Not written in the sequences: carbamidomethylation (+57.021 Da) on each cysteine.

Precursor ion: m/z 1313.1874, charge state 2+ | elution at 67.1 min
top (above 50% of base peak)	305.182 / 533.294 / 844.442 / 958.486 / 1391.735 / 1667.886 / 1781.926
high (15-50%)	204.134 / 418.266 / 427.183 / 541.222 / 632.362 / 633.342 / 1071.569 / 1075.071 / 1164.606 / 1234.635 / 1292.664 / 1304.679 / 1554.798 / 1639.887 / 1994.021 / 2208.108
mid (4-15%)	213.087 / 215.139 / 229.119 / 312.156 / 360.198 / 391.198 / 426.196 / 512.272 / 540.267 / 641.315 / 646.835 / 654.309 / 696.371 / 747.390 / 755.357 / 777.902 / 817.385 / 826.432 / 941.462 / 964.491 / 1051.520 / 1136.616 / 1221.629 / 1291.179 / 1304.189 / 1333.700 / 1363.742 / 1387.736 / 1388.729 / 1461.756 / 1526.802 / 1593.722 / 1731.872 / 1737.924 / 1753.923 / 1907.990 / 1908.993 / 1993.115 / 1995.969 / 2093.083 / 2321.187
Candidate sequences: {"TLFDRPSFSIGAVYINPDVDITGK": "99%"}
Modifications: none | Molecular formula: C120H185N29O37 | Calculated monoisotopic mass: 2624.3486 Da | Precursor error: +4.4 ppm | Bond coverage: 18 of 23 | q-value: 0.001 | Protein match: Long-chain fatty acid transport protein (fadL, A0A6L9JTP2) | Residues: 63-86 | Protein's organism: Photorhabdus laumondii | Neutral mass: 2624.360 Da | Peptide ends: one end was not made by the enzyme | Order not shown by the fragments: T1-L2, F3-D4, P6-F8, G23-K24
Interpreted peaks: 204.134: y2, 213.087: int. PD, 215.139: b2, 229.119: int. DI, 305.182: y3, 312.156: int. PDV, 391.198: int. YIN, 418.266: y4, 426.196: int. NPDV, 427.183: int. PDVD, 533.294: y5, 540.267: int. PDVDI, 632.362: y6, 633.342: b5, 641.315: int. PDVDIT, 646.835: b12^2, 696.371: b13^2, 747.390: y7, 777.902: b14^2, 826.432: y8-H2O, 844.442: y8, 941.462: y9-NH3, 958.486: y9, 964.491: b8, 1051.520: b9, 1071.569: y10, 1075.071: y20^2, 1136.616: a10, 1164.606: b10, 1221.629: b11, 1234.635: y11, 1292.664: b12, 1304.189: parent-H2O^2, 1304.679: parent-NH3^2, 1333.700: y12, 1363.742: a13, 1391.735: b13, 1461.756: y14, 1526.802: a14, 1554.798: b14, 1639.887: a15, 1667.886: b15, 1753.923: a16, 1781.926: b16, 1994.021: b18, 2093.083: b19, 2208.108: b20, 2321.187: b21

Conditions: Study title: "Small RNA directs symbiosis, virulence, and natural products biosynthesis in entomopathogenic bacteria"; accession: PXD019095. The sample is from Photorhabdus laumondii. Peptides were produced with trypsin as the protease. Acquisition was done on Q Exactive.